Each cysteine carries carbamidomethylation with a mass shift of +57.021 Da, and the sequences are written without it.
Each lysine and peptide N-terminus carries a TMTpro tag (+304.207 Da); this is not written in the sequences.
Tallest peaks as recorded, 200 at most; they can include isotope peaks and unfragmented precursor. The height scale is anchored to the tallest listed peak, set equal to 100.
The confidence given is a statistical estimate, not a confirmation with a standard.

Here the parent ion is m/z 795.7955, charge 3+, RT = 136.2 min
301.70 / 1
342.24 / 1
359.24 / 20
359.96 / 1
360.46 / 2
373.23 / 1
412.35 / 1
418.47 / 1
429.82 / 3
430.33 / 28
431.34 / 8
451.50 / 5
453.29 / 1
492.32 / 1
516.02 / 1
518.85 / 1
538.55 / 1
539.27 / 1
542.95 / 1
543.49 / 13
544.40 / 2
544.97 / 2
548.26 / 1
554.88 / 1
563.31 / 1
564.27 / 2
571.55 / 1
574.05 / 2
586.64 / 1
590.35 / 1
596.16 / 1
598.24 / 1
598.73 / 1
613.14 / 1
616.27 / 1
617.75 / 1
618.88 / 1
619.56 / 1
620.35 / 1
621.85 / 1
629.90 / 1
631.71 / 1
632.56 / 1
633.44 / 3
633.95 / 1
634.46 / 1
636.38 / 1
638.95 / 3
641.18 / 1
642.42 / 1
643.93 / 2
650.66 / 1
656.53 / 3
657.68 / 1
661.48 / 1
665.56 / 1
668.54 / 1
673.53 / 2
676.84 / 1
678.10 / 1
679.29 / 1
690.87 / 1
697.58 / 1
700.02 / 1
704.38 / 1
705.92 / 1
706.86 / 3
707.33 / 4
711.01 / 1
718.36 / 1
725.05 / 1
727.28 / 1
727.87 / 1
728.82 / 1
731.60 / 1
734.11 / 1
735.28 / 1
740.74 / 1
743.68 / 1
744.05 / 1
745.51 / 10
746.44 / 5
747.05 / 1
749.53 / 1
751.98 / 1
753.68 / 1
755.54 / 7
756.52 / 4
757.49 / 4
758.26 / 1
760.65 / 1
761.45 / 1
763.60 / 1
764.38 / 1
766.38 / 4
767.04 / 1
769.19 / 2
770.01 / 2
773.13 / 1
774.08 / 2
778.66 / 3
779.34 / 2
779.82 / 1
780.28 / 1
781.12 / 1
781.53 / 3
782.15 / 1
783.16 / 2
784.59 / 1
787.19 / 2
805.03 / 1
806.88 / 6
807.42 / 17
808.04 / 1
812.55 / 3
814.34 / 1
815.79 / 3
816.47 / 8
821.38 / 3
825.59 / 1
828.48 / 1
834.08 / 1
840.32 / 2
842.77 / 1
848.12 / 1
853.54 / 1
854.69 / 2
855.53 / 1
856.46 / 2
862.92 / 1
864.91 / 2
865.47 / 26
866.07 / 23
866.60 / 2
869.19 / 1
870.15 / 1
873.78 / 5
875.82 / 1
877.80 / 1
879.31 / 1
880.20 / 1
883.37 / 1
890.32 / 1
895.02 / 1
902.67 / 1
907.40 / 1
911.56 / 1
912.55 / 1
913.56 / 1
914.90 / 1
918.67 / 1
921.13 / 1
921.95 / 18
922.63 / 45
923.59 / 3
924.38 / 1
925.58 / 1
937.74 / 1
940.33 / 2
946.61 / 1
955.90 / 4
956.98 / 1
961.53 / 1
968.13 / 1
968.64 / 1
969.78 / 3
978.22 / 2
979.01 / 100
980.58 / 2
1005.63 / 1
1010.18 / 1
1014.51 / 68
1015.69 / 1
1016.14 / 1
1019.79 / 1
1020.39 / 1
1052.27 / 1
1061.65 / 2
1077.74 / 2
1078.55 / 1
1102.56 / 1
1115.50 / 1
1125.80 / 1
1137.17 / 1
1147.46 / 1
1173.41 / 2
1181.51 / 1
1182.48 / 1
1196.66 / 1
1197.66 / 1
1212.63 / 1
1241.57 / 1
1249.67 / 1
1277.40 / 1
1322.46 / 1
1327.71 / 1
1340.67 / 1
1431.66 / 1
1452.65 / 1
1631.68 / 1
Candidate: IVVEPPDAASFTVVLLAPSR
Assignment confidence: secure, 99%
Modified residues: only the fixed ones
Elemental formula: C104[13C]7H182N24[15N]2O31
Monoisotopic mass: 2384.3640 Da
Cleavages seen: 7 of 19
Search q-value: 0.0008
Protein's organism: Mus musculus
Order not fixed by the main ion series: I1-E4, P5-T12, P18-R20
What each peak is: y3 at 359.24 | y4 at 430.33 | y5 at 543.49 | y6 at 656.53 | y7 at 755.54 | y8 at 854.69 | b4 at 745.51 | b14(2+) at 865.47 | b15(2+) at 921.95 | b16(2+) at 979.01 | b17(2+) at 1014.51 | b10-H2O(2+) at 633.44 | b16-H2O(2+) at 969.78 | b13-H2O(2+) or b13-NH3(2+) at 807.42 | y4 M+1 at 431.34 | y5 M+1 at 544.40 | y6 M+1 at 657.68 | b4 M+1 at 746.44 | y7 M+1 at 756.52 | y8 M+1 at 855.53

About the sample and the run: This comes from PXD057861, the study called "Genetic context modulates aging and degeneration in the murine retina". Derived from Mus musculus. The sample: material: retina; mixed conditions: nine mouse strains at 4, 12 and 18 months, both sexes, plus pooled carrier channel. Protease: trypsin. For these measurements the instrument was Orbitrap Eclipse and fragmentation was done by CID. Fragments were measured at unit resolution, so match them within 0.5 m/z.